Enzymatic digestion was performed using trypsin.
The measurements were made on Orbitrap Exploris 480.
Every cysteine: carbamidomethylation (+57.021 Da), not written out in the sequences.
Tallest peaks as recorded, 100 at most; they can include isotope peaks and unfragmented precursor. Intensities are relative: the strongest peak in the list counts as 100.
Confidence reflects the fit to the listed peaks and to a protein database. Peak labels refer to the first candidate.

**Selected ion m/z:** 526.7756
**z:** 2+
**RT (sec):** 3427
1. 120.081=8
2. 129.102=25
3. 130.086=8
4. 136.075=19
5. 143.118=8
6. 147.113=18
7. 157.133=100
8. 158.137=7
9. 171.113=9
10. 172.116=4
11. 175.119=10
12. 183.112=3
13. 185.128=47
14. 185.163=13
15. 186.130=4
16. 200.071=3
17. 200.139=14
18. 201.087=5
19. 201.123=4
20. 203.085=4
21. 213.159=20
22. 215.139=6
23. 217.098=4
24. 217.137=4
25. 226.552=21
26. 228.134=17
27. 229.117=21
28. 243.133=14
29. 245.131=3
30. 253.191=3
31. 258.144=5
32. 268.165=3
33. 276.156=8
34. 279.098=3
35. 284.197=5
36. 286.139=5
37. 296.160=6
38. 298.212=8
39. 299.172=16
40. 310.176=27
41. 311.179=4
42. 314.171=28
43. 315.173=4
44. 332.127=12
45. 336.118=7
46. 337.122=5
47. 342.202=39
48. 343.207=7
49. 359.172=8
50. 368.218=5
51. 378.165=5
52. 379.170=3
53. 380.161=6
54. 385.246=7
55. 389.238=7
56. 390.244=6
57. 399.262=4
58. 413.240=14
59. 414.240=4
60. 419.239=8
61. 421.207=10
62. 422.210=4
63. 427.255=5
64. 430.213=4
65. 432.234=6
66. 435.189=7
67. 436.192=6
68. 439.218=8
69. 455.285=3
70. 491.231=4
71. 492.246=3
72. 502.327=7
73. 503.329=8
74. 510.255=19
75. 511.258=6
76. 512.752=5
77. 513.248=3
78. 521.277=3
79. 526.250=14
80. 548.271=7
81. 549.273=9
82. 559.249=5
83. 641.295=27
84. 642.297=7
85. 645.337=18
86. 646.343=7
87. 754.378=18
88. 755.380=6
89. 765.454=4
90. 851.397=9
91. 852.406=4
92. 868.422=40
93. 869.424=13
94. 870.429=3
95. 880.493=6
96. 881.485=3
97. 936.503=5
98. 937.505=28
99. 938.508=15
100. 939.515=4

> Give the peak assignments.
147.113	y1 +K
310.176	y2 +Y
439.218	y3 +E
510.255	y4 +A
641.295	y5 +M
754.378	y6 +L
868.422	y7 +N
185.128	b2 +AL
299.172	b3 +N
129.102	y1-H2O
130.086	y1-NH3
421.207	y3-H2O
492.246	y4-H2O
851.397	y7-NH3
157.133	a2
332.127	internal MAE
359.172	internal NLM
430.213	internal NLMA
136.075	imm(Y)
158.137	a2 isotope
186.130	b2 isotope
311.179	y2 isotope
422.210	y3-H2O isotope
511.258	y4 isotope
642.297	y5 isotope
755.380	y6 isotope
852.406	y7-NH3 isotope
869.424	y7 isotope
870.429	y7 2nd isotope

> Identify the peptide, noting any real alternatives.
ALNLMAEYK
Posterior probability: 99%
Other candidates: none found

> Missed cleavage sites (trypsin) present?
No missed sites.

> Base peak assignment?
The ion at m/z 157.133 is a2, corresponding to the first 2 residues (AL), charge 1+, minus CO.